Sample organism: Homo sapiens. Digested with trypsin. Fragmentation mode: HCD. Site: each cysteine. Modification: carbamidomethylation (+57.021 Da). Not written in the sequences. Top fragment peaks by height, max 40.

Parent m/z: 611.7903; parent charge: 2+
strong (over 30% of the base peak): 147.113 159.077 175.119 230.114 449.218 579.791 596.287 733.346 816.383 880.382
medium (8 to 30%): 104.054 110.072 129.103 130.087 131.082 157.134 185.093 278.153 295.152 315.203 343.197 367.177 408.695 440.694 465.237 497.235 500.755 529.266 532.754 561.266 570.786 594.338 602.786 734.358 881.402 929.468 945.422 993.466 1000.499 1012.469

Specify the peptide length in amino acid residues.
The peptide is 11 residues long.

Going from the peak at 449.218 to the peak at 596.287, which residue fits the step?
The spacing of 147.069 matches phenylalanine (F), whose residue mass is 147.068.

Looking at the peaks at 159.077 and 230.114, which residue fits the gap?
The residue matching the gap of 71.037 is alanine (A), residue mass 71.037.

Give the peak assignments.
- y1 +K, 147.113
- y2 +M, 278.153
- y4 +GN, 449.218
- y5 +F, 596.287
- y6 +H, 733.346
- y6 2+, 367.177
- y7 +M(+15.99), 880.382
- y7 2+, 440.694
- y8 +I, 993.466
- y8 2+, 497.235
- y9 2+ +A, 532.754
- y10 2+ +G, 561.266
- b2 +TG, 159.077
- b3 +A, 230.114
- b4 +I, 343.197
- b9, 945.422
- y1-H2O, 129.103
- y1-NH3, 130.087
- y7-CH4SO, 816.383
- y7-CH4SO 2+, 408.695
- y8-CH4SO, 929.468
- y8-CH4SO 2+, 465.237
- y9-CH4SO, 1000.499
- y9-CH4SO 2+, 500.755
- y10-CH4SO 2+, 529.266
- b10-CH4SO, 1012.469
- a2, 131.082
- a4, 315.203
- precursor-CH4SO 2+, 579.791
- precursor-H2O 2+, 602.786
- immonium M, 104.054
- immonium H, 110.072

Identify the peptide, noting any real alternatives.
TGAIM(+15.99)HFGNMK
Est. probability: 0.99

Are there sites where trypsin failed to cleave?
No, none.

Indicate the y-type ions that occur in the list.
y1, y2, y4, y5, y6, y7, y8, y9 and y10.